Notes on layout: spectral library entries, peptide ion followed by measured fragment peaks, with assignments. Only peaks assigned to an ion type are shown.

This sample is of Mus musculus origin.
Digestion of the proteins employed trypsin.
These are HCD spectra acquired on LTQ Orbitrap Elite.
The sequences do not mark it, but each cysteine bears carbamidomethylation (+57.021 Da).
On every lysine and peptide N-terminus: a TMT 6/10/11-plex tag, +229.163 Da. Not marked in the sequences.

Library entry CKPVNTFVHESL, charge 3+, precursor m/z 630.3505
102.055	3	immonium E
110.071	100	immonium H
120.081	26	immonium F
132.102	5	y1
219.134	5	y2
230.171	19	whole tag
237.135	4	internal VH
239.114	8	internal HE-28
249.099	3	internal HE-18
267.109	13	internal HE
374.234	12	b2^2+
390.202	3	b1
472.294	11	b4^2+
485.237	4	y4
529.316	35	b5^2+
570.835	10	b6-18^2+
579.840	53	b6^2+
644.370	4	b7-18^2+
653.375	29	b7^2+
702.908	7	b8^2+
1057.622	2	b5
Assignment confidence: 99%

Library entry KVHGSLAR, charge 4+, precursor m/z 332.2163
110.071	100	immonium H
112.087	3	immonium R-17
158.093	10	y1-17
173.129	8	internal SL-28
175.119	23	y1
201.124	3	internal SL
229.130	13	y2-17
230.170	15	whole tag
240.135	4	internal GSL-18
246.156	27	y2
258.145	3	internal GSL
275.191	5	b3^3+
294.218	41	b1^2+
320.681	3	y6^2+
342.214	3	y3-17
343.752	44	b2^2+
359.241	17	y3
412.281	4	b3^2+
440.793	3	b4^2+
446.273	14	y4
485.282	4	y5-18
503.294	24	y5
587.429	3	b1
640.351	2	y6
Assignment confidence: 99%